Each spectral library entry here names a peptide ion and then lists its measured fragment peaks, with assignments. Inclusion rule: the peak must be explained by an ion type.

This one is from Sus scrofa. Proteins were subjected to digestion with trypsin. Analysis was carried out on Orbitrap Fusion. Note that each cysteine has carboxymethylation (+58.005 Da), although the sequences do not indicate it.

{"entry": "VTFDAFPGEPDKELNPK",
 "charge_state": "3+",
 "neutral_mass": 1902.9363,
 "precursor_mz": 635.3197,
 "peaks": [[155.081, 6.4, "int(PG)"], [173.128, 35.7, "a2"], [183.113, 5.8, "b2-H2O"], [201.124, 23.0, "b2"], [221.128, 17.3, "int(TF-CO)"], [226.156, 5.9, "y2-H2O"], [235.108, 5.5, "int(FD-CO)"], [244.166, 25.6, "y2"], [249.124, 5.3, "int(TF)"], [263.103, 21.6, "int(FD)"], [284.125, 18.2, "int(PGE)"], [330.182, 5.9, "b3-H2O"], [334.141, 38.5, "int(FDA)"], [341.184, 6.4, "y3-NH3"], [358.209, 4.0, "y3"], [364.152, 11.1, "int(TFD)"], [431.195, 4.8, "int(DAFP)"], [435.193, 9.9, "int(TFDA)"], [470.762, 8.1, "y8^2"], [526.274, 4.0, "y9-H2O^2"], [563.793, 4.0, "y10^2"], [600.339, 3.5, "y5"], [612.321, 100.0, "y11^2"], [685.854, 20.1, "y12^2"], [697.356, 8.4, "int(PDKELN)"], [721.373, 13.1, "y13^2"], [728.434, 8.9, "y6"], [778.888, 19.4, "y14^2"], [779.390, 21.3, "y14^2 iso1"], [852.421, 17.3, "y15^2"], [902.947, 6.9, "y16^2"], [923.487, 4.6, "y8-NH3"], [940.515, 44.1, "y8"], [1126.582, 12.7, "y10"], [1206.606, 5.2, "y11-NH3"], [1223.634, 72.9, "y11"]]}
Chance of being right: 0.99

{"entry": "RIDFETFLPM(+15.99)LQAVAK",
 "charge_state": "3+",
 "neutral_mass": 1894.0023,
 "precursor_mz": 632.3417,
 "peaks": [[200.140, 2.1, "y2-H2O"], [201.124, 3.4, "y2-NH3"], [218.151, 7.9, "y2"], [242.152, 2.1, "int(LQ)"], [245.096, 10.8, "int(PM(+15.99))"], [249.123, 2.1, "int(TF)"], [317.220, 2.1, "y3"], [358.181, 5.6, "int(LPM(+15.99))"], [372.690, 7.2, "b6-H2O^2"], [381.696, 3.5, "b6^2"], [385.222, 11.9, "b3"], [388.258, 4.3, "y4"], [405.250, 13.4, "y8-CH4SO^2"], [437.249, 57.2, "y8^2"], [446.225, 4.0, "b7-H2O^2"], [486.242, 7.8, "int(PM(+15.99)LQ)"], [499.294, 2.7, "y5-NH3"], [516.315, 5.0, "y5"], [532.290, 4.9, "b4"], [557.280, 9.3, "int(PM(+15.99)LQA)"], [629.401, 13.1, "y6"], [656.349, 8.9, "int(PM(+15.99)LQAV)"], [661.336, 15.0, "b5"], [712.436, 5.0, "y7-CH4SO"], [744.373, 41.6, "b6-H2O"], [762.383, 47.4, "b6"], [776.438, 7.0, "y7"], [809.493, 48.5, "y8-CH4SO"], [873.492, 77.3, "y8"], [881.458, 30.9, "a7"], [891.438, 8.5, "b7-H2O"], [909.452, 100.0, "b7"], [922.575, 2.0, "y9-CH4SO"], [986.574, 3.2, "y9"], [994.540, 28.2, "a8"], [1022.536, 38.6, "b8"]]}
Chance of being right: 0.99

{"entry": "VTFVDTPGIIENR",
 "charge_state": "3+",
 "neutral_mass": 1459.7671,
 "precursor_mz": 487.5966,
 "peaks": [[155.082, 12.3, "int(PG)"], [173.129, 17.1, "a2"], [175.120, 18.4, "y1"], [183.114, 6.4, "b2-H2O"], [199.181, 9.6, "int(II-CO)"], [201.124, 12.0, "b2"], [215.140, 5.3, "int(IE-CO)"], [217.083, 8.0, "int(DT)"], [219.150, 22.2, "int(FV-CO)"], [221.129, 14.5, "int(TF-CO)"], [227.176, 4.3, "int(II)"], [231.115, 3.8, "int(TF-H2O)"], [243.135, 7.1, "int(IE)"], [247.145, 8.2, "int(FV)"], [249.125, 9.0, "int(TF)"], [266.149, 6.8, "y4^2"], [268.167, 6.4, "int(PGI)"], [272.136, 9.3, "y2-NH3"], [289.163, 43.7, "y2"], [298.142, 10.0, "int(VDT-H2O)"], [316.151, 4.0, "int(VDT)"], [330.183, 23.8, "b3-H2O"], [348.194, 6.9, "b3"], [362.174, 11.4, "int(FVD)"], [399.730, 19.2, "y7^2"], [401.182, 7.3, "y3-NH3"], [418.207, 60.5, "y3"], [463.223, 10.0, "int(TFVD)"], [514.267, 4.8, "y4-NH3"], [531.292, 100.0, "y4"], [562.291, 5.6, "b5"], [644.376, 22.4, "y5"], [663.340, 8.3, "b6"], [701.398, 62.7, "y6"], [781.419, 3.9, "y7-NH3"], [798.451, 45.6, "y7"], [817.414, 4.2, "b8"], [899.499, 7.9, "y8"], [996.516, 3.8, "y9-H2O"], [997.515, 4.3, "y9-H2O iso1"], [1014.524, 16.7, "y9"]]}
Chance of being right: 0.99

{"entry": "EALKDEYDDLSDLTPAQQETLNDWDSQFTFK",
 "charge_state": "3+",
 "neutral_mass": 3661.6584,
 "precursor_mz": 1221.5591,
 "peaks": [[169.098, 8.7, "int(PA)"], [294.183, 9.0, "y2"], [297.158, 34.9, "int(PAQ)"], [395.232, 24.4, "y3"], [425.218, 23.1, "int(PAQQ)"], [542.303, 22.6, "y4"], [554.260, 21.6, "int(PAQQE)"], [655.312, 14.7, "int(PAQQET)"], [668.329, 8.8, "b6-H2O"], [670.367, 9.6, "y5"], [686.338, 7.8, "b6"], [697.811, 15.8, "b12^2"], [757.392, 39.6, "y6"], [796.364, 9.6, "b14-NH3^2"], [804.871, 15.9, "b14^2"], [849.398, 9.0, "b7"], [872.417, 31.2, "y7"], [935.432, 10.0, "y15-NH3^2"], [946.425, 13.2, "b8-H2O"], [964.448, 13.3, "b8"], [1018.965, 15.0, "y17-H2O^2"], [1019.473, 32.8, "y17-NH3^2"], [1019.969, 46.4, "y17-NH3^2 iso1"], [1027.982, 52.0, "y17^2"], [1028.482, 100.0, "y17^2 iso1"], [1058.499, 35.2, "y8"], [1078.512, 9.9, "y18^2"], [1079.470, 32.5, "b9"], [1173.530, 25.9, "y9"], [1174.529, 26.5, "b10-H2O"], [1287.565, 62.5, "y10"], [1394.596, 22.9, "b12"], [1400.646, 25.9, "y11"], [1501.695, 32.9, "y12"], [1590.723, 13.5, "b14-H2O"], [1591.729, 21.2, "b14-NH3"], [1608.740, 26.7, "b14"], [1609.735, 34.3, "b14 iso1"], [1630.740, 24.2, "y13"], [1759.776, 11.7, "b16-NH3"]]}
Chance of being right: 0.99

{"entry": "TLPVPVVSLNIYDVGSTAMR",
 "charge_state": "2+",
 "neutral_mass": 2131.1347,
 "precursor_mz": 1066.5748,
 "peaks": [[175.121, 5.2, "y1"], [187.144, 23.0, "a2"], [197.129, 45.6, "b2-H2O"], [201.126, 2.7, "int(SL)"], [215.140, 16.7, "b2"], [294.182, 6.0, "b3-H2O"], [296.198, 21.4, "int(VPV)"], [312.193, 25.0, "b3"], [393.252, 13.3, "b4-H2O"], [411.264, 7.4, "b4"], [492.323, 7.0, "int(PVPVV)"], [565.280, 3.5, "y5"], [610.360, 7.8, "int(PVVSLN)"], [622.303, 17.4, "y6"], [706.455, 4.5, "b7"], [721.372, 32.2, "y7"], [836.401, 16.8, "y8"], [861.453, 39.7, "y16^2"], [861.955, 57.2, "y16^2 iso1"], [959.520, 5.8, "y18^2"], [960.015, 9.8, "y18^2 iso1"], [999.463, 46.4, "y9"], [1112.550, 17.9, "y10"], [1226.589, 42.6, "y11"], [1339.669, 15.8, "y12"], [1426.707, 53.6, "y13"], [1525.780, 29.6, "y14"], [1526.781, 30.3, "y14 iso1"], [1721.898, 68.3, "y16"], [1722.902, 100.0, "y16 iso1"]]}
Chance of being right: 0.99